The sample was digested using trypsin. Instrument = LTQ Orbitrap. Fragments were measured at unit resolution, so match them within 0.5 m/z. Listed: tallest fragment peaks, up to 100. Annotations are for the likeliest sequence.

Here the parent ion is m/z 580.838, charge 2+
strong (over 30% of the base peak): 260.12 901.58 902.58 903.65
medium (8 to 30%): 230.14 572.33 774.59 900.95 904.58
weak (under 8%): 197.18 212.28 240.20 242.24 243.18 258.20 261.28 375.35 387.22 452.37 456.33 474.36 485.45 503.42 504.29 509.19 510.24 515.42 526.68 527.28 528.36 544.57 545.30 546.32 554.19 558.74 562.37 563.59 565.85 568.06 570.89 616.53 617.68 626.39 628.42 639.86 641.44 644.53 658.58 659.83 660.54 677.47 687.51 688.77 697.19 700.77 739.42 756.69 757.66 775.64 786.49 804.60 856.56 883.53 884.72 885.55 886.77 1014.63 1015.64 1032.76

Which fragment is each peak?
901.58: b8; 902.58: b8 M+1; 903.65: y8; 260.12: y2; 774.59: y7; 904.58: y8 M+1; 230.14: a2; 1014.63: b9; 885.55: y8-H2O; 883.53: b8-H2O; 527.28: b5-H2O; 775.64: y7 M+1; 658.58: b6; 375.35: y3; 242.24: y2-H2O; 616.53: y5; 258.20: b2; 387.22: b3; 503.42: y4; 687.51: y6; 545.30: b5; 1015.64: b9 M+1; 756.69: y7-H2O; 617.68: y5 M+1; 504.29: y4 M+1

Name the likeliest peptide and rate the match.
(cam)-SLESALKDLK - 85%

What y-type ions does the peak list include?
y2, y3, y4, y5, y6, y7 and y8.